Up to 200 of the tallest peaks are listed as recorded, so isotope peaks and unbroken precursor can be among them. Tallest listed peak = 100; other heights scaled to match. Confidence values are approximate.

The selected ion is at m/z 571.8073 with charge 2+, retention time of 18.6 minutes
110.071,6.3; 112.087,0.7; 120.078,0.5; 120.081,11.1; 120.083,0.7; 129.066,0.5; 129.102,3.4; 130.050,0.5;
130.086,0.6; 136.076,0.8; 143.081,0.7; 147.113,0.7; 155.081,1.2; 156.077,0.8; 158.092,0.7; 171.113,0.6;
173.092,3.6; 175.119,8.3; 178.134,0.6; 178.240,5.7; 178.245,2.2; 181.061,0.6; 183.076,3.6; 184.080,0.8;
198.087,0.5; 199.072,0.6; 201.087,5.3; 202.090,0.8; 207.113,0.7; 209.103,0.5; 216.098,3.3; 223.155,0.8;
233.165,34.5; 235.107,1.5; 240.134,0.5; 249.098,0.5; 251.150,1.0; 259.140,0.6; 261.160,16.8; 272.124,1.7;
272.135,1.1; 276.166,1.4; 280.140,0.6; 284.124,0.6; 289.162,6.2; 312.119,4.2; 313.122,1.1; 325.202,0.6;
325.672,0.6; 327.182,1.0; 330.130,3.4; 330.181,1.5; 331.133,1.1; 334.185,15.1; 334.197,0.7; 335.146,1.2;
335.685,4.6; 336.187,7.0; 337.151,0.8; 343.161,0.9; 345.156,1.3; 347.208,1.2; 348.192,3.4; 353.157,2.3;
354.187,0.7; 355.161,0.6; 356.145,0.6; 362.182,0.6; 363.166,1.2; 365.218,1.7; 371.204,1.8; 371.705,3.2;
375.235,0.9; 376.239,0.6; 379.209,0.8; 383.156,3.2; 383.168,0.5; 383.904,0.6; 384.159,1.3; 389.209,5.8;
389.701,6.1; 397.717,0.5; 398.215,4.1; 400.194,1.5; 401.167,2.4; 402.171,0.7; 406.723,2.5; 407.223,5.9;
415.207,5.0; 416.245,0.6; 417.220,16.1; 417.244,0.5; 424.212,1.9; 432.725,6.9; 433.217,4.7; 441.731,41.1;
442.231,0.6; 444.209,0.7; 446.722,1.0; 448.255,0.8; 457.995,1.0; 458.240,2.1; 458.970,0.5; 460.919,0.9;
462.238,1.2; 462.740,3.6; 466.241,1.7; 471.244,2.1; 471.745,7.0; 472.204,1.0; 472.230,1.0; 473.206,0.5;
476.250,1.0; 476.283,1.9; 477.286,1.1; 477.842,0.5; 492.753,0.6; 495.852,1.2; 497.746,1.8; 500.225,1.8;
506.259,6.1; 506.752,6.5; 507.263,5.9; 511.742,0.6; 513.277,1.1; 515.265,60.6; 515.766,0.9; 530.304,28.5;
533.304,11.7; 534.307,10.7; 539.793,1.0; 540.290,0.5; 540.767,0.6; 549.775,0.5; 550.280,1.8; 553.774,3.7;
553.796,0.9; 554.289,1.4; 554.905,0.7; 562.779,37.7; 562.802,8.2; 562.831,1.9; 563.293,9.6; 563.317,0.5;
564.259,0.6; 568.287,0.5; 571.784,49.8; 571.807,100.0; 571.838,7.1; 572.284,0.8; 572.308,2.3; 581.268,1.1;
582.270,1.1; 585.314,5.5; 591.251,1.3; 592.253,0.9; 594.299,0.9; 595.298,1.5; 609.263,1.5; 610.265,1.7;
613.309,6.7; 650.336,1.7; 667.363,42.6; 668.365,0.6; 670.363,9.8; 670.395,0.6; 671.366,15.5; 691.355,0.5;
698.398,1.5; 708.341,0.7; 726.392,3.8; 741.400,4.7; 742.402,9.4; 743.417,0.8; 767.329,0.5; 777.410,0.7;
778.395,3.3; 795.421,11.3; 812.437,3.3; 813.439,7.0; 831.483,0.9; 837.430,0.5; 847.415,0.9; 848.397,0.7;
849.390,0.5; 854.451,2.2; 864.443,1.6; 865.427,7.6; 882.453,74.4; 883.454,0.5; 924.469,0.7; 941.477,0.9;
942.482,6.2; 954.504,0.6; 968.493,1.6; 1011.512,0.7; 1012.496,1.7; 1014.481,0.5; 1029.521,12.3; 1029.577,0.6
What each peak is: 175.12 = y1; 289.16 = y2; 417.22 = y3; 530.30 = y4; 667.36 = y5; 334.19 = y5²⁺; 795.42 = y6; 398.22 = y6²⁺; 882.45 = y7; 441.73 = y7²⁺; 1029.52 = y8; 515.27 = y8²⁺; 261.16 = b2; 348.19 = b3; 476.25 = b4; 613.31 = b5; 726.39 = b6; 854.45 = b7; 968.49 = b8; 158.09 = y1-NH3; 272.14 = y2-NH3; 400.19 = y3-NH3; 513.28 = y4-NH3; 650.34 = y5-NH3; 325.67 = y5-NH3²⁺; 778.40 = y6-NH3; 389.70 = y6-NH3²⁺; 864.44 = y7-H2O; 865.43 = y7-NH3; 432.73 = y7-H2O²⁺; 433.22 = y7-NH3²⁺; 1011.51 = y8-H2O; 1012.50 = y8-NH3; 506.26 = y8-H2O²⁺; 506.75 = y8-NH3²⁺; 330.18 = b3-H2O; 458.24 = b4-H2O; 595.30 = b5-H2O; 837.43 = b7-NH3; 233.17 = a2; 448.26 = a4; 585.31 = a5; 698.40 = a6; 562.80 = prec-H2O²⁺; 563.29 = prec-NH3²⁺; 571.81 = prec²⁺; 198.09 = int SQ-H2O; 207.11 = int FS-CO; 216.10 = int SQ; 223.16 = int HL-CO; 235.11 = int FS; 251.15 = int HL; 335.15 = int SQH-H2O; 345.16 = int FSQ-H2O; 353.16 = int SQH; 363.17 = int FSQ; 379.21 = int QHL; 466.24 = int SQHL; 500.23 = int FSQH; 507.26 = int QHLQ; 110.07 = Imm-H; 112.09 = Imm-R-NH3; 120.08 = Imm-F; 442.23 = y7²⁺ isotope; 515.77 = y8²⁺ isotope; 572.31 = prec²⁺ isotope; 668.37 = y5 isotope; 883.45 = y7 isotope
First choice: IFSQHLQNR (confidence 0.99)
Chemical formula: C50H79N17O14 | Monoisotopic mass: 1141.5992 Da | Precursor error: +0.7 ppm | Bonds covered: 8 of 8 | Protein match: Presequence protease, mitochondrial (PITRM1, Q5JRX3) | Residues: 216-224 | Residues whose order the peaks leave open: none

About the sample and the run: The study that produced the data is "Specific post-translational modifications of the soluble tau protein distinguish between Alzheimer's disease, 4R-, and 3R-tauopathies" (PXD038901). The sample analysed here came from Homo sapiens. The sample: material: post mortem brain cortex. The sample was digested using trypsin. The mass spectrometer used was Orbitrap Fusion Lumos, with HCD as the fragmentation method.